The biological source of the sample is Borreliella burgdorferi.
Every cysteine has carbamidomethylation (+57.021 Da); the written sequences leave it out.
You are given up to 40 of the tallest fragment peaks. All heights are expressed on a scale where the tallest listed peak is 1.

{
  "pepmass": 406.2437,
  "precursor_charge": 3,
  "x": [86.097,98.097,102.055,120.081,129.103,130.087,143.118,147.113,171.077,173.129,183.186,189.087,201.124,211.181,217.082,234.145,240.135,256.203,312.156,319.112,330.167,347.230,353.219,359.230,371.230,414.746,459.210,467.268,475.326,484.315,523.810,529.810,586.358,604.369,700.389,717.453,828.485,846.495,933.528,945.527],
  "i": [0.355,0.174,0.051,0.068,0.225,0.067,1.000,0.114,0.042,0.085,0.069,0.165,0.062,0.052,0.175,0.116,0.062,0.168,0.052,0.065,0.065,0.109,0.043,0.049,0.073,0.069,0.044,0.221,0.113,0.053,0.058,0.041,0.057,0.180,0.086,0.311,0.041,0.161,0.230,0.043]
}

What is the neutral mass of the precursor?
Using (m/z − 1.00728) × 3, the mass is 1215.709 Da.

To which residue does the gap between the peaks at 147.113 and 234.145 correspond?
The spacing comes out at 87.032. That corresponds to serine (S), residue mass 87.032.

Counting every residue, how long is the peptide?
The peptide is 10 residues long.

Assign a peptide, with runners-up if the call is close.
[+42.0106]-SIKEEIKLSK
Confidence in the match: probable, 90%
Runners-up: [+42.0106]-SIKEIEKLSK (outside chance, 5%)
These differ by one swap of neighbours.

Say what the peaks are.
L/I immonium	86.097
y6	717.453
y1-18	129.103
y7	846.495
y2	234.145
y1	147.113
y4	475.326
y3	347.230
b3	371.230
y7-18^2	414.746
y1-17	130.087
EIKL internal	484.315
a1	102.055
y6^2	359.230
b3-18	353.219
y7-18	828.485

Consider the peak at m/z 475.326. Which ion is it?
The signal at m/z 475.326 is annotated y4: the last 4 residues (KLSK), charge 1+.